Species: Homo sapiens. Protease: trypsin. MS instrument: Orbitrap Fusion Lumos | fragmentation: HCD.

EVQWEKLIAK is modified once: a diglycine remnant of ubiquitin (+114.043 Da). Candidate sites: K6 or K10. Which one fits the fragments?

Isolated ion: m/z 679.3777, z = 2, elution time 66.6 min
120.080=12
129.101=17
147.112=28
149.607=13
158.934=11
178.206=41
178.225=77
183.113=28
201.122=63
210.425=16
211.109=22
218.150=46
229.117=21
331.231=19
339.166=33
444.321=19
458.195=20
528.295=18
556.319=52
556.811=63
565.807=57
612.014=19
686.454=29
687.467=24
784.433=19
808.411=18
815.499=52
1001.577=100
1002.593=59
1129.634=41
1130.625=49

The modified residue is K6: EVQWEK(gg)LIAK. Checked against y1 at 147.112, y2 at 218.150 and y3 at 331.231: K6 fits, no fit for K10.

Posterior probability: 0.99
Identified fragments: y1-H2O = 129.10, y1 = 147.11, a2 = 201.12, b2-H2O = 211.11, y2 = 218.15, b2 = 229.12, y3 = 331.23, b3-H2O = 339.17, y4 = 444.32, y8-H2O++ = 556.32, y8-NH3++ = 556.81, y5 = 686.45, y6 = 815.50, y7 = 1001.58, y8 = 1129.63